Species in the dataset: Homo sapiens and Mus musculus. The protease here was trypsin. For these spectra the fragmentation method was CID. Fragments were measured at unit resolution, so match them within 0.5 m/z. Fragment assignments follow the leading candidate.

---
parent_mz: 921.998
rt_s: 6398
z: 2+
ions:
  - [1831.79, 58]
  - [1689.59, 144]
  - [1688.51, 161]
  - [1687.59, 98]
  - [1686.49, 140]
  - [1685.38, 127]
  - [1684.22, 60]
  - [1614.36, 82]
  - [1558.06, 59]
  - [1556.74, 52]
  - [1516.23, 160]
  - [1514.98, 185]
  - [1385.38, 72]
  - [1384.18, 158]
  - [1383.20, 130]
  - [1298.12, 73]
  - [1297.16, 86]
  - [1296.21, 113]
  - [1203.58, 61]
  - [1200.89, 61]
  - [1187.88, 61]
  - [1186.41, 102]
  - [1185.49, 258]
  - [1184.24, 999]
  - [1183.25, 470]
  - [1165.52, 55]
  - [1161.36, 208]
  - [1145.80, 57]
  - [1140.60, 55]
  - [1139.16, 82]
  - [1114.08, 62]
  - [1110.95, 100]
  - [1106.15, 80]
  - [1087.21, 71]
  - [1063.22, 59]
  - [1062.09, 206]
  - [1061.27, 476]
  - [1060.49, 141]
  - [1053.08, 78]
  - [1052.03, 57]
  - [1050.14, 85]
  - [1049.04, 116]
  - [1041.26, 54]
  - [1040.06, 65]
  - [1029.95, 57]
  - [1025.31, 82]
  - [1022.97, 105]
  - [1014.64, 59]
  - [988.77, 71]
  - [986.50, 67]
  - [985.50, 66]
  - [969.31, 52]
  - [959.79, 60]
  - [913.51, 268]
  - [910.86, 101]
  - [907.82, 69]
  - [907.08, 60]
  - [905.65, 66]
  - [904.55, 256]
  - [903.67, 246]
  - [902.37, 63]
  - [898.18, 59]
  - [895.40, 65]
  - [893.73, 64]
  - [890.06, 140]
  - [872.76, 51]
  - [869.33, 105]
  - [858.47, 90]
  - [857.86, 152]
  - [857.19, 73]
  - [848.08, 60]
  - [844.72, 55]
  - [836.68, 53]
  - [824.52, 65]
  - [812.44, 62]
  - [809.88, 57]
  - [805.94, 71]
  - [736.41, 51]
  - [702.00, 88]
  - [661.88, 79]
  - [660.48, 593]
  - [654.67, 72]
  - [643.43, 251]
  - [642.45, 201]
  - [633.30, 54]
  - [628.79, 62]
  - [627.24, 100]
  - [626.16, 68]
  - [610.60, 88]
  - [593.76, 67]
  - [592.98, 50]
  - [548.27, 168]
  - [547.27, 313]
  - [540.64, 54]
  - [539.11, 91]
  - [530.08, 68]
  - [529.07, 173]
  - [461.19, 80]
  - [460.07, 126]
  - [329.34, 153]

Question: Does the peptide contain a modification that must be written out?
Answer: Yes, record a TMT 6/10/11-plex tag on the N-terminus, carbamidomethylation on C9 and a TMT 6/10/11-plex tag on K12.

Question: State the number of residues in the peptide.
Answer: A total of 12 residues.

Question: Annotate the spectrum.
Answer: y3 +AYK[TMT6plex] = 610.60, y6 +QSC[Carbamidomethyl] = 985.50, y8 +PT = 1183.25, y11 +MSL = 1514.98, b1 +[TMT6plex]-V = 329.34, b3 +MS = 547.27, b4 +L = 660.48, b6 +PT = 858.47, b7 +Q = 986.50, b4-H2O = 642.45

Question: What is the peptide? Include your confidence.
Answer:
- [TMT6plex]-VMSLPTQSC[Carbamidomethyl]AYK[TMT6plex], 0.99